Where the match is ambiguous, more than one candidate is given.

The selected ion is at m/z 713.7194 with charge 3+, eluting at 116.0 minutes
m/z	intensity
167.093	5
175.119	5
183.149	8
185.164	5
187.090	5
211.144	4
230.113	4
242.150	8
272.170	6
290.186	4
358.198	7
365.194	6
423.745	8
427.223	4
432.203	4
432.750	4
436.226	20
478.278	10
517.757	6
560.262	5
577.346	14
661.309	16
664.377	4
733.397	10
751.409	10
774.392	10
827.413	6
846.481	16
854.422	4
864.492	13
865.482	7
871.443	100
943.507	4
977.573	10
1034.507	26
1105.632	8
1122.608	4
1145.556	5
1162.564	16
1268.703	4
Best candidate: GHAVLVSSLLQYPLTQC(+57.02)PR (confidence 99%)
Monoisotopic mass: 2138.1306 Da
Error: +2.7 ppm
Explained intensity: 89%
Bonds covered: 15 of 18
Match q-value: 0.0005
Precursor neutral mass: 2138.136 Da
Marked peaks: 175.119 is y1; 272.170 is y2; 432.203 is y3; 560.262 is y4; 661.309 is y5; 774.392 is y6; 871.443 is y7; 436.226 is y7++; 1034.507 is y8; 517.757 is y8++; 1162.564 is y9; 365.194 is b4; 478.278 is b5; 577.346 is b6; 664.377 is b7; 751.409 is b8; 864.492 is b9; 432.750 is b9++; 977.573 is b10; 1105.632 is b11; 1268.703 is b12; 854.422 is y7-NH3; 427.223 is y7-H2O++; 733.397 is b8-H2O; 846.481 is b9-H2O; 423.745 is b9-H2O++; 167.093 is a2; 183.149 is internal PL-CO; 211.144 is internal PL; 230.113 is internal TQ; 242.150 is internal LQ

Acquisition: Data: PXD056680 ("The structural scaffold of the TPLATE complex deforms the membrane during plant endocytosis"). Material from Arabidopsis thaliana was analysed. The sample was digested using trypsin.